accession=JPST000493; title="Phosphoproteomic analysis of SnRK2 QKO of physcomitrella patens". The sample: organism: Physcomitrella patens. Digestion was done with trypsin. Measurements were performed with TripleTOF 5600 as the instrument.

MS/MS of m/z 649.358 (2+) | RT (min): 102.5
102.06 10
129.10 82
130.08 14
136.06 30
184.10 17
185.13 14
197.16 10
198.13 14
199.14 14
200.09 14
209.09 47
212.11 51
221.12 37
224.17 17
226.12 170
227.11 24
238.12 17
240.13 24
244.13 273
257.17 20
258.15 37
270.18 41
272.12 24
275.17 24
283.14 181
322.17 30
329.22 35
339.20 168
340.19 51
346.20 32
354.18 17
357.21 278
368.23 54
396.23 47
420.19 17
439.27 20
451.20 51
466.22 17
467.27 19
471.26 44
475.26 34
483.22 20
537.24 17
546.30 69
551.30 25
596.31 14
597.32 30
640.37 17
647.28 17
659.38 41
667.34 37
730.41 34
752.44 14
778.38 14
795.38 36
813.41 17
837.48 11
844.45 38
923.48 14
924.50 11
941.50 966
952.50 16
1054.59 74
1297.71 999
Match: DKIPNAIAEAQK (confidence 99%)
Molecular formula: C56H96N16O19 | Measured neutral mass: 1296.701 Da | Residues the ladder does not order: D1-K2, Q11-K12
What each peak is: 1297.71 precursor; 941.50 y9; 357.21 b3; 244.13 b2; 283.14 internal-PNA; 226.12 b2-18; 339.20 b3-18; 129.10 y1-18; 1054.59 y10; 546.30 y5; 340.19 b3-17; 396.23 internal-IPNA; 471.26 y9^2; 659.38 y6; 844.45 y8; 258.15 y2-17; 329.22 a3; 475.26 y4; 730.41 y7; 346.20 y3; 272.12 internal-AEA; 275.17 y2; 952.50 b9; 752.44 b7; 923.48 y9-18; 102.06 imm. E